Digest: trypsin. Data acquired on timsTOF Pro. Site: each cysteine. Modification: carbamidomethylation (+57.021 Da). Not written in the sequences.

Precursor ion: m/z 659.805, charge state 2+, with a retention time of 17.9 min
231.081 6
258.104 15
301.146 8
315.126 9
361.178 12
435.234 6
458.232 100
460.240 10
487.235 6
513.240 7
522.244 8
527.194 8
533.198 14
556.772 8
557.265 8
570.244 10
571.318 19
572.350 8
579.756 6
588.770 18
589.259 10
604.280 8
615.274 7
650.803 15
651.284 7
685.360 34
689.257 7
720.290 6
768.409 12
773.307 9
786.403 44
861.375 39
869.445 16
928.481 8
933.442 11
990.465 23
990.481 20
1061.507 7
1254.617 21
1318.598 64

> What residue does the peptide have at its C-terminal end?
The residue is arginine (R).

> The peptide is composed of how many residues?
Residue count: 13.

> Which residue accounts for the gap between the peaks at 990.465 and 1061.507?
They sit 71.042 apart, and that matches alanine (A) (residue mass 71.037).

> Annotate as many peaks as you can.
| m/z | ion |
|---|---|
| 361.178 | y3 +ADR |
| 458.232 | y4 +P |
| 571.318 | y5 +L |
| 685.360 | y6 +N |
| 786.403 | y7 +T |
| 933.442 | y8 +M(ox) |
| 990.465 | y9 +G |
| 1061.507 | y10 +A |
| 588.770 | y11^2 +D |
| 258.104 | b3 +AAD |
| 533.198 | b6 +AGM(ox) |
| 861.375 | b9 +TNL |
| 768.409 | y7-H2O |
| 869.445 | y8-CH4SO |
| 522.244 | y10-H2O^2 |
| 579.756 | y11-H2O^2 |
| 615.274 | y12-H2O^2 |
| 650.803 | precursor-H2O^2 |
| 651.284 | precursor-NH3^2 |
| 1318.598 | precursor |

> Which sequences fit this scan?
{"AADAGM(ox)TNLPADR": 0.99}

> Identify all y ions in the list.
y3, y4, y5, y6, y7, y8, y9, y10 and y11.

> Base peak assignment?
m/z 458.232 represents y4, namely the last 4 residues (PADR), charge 1+.

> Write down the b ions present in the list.
b3, b6 and b9.

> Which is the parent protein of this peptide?
Arginine N-succinyltransferase, beta chain (CCNA_00617, A0A0H3C7E0), residues 34 to 46.